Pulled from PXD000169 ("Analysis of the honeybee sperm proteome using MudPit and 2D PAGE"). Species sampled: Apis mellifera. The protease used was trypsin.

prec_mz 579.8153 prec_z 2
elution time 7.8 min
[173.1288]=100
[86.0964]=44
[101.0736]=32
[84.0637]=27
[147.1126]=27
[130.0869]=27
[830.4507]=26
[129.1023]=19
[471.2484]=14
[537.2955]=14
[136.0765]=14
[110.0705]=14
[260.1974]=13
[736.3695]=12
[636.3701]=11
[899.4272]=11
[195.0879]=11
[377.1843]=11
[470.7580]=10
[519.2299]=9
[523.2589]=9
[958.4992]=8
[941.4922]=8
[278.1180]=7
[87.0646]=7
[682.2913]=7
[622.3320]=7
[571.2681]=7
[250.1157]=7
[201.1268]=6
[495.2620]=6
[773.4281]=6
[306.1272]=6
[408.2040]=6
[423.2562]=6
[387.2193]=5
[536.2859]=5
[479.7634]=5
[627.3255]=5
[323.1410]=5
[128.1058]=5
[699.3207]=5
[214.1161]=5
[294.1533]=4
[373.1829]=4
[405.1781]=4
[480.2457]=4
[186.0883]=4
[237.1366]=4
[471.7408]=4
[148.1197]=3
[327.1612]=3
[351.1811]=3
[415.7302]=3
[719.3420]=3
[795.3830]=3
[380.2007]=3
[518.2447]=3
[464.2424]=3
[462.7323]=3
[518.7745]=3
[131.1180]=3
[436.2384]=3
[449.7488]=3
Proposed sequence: SLQGHVNYLK
Match probability: 0.99
Mods: none; Monoisotopic mass: 1157.6193 Da; Precursor mass error: -2.8 ppm; Cleavages seen: 9 of 9; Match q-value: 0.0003; Taxon: Apis mellifera; Precursor neutral mass: 1157.616 Da
Peak identities:
m/z 86.0964: immonium L/I
m/z 101.0736: immonium Q
m/z 110.0705: immonium H
m/z 129.1023: y1-H2O
m/z 130.0869: y1-NH3
m/z 136.0765: immonium Y
m/z 147.1126: y1
m/z 173.1288: a2
m/z 186.0883: QG internal
m/z 195.0879: GH internal
m/z 201.1268: b2
m/z 214.1161: VN internal
m/z 237.1366: HV internal
m/z 250.1157: NY-CO internal
m/z 260.1974: y2
m/z 278.1180: NY internal
m/z 294.1533: GHV internal
m/z 323.1410: QGH internal
m/z 351.1811: HVN internal
m/z 377.1843: VNY internal
m/z 387.2193: y6++
m/z 408.2040: GHVN internal
m/z 415.7302: y7++
m/z 423.2562: y3
m/z 471.2484: y8-NH3++
m/z 479.7634: y8++
m/z 495.2620: a5
m/z 523.2589: b5
m/z 536.2859: y9++
m/z 537.2955: y4
m/z 622.3320: b6
m/z 636.3701: y5
m/z 719.3420: b7-NH3
m/z 736.3695: b7
m/z 773.4281: y6
m/z 830.4507: y7
m/z 899.4272: b8
m/z 941.4922: y8-NH3
m/z 958.4992: y8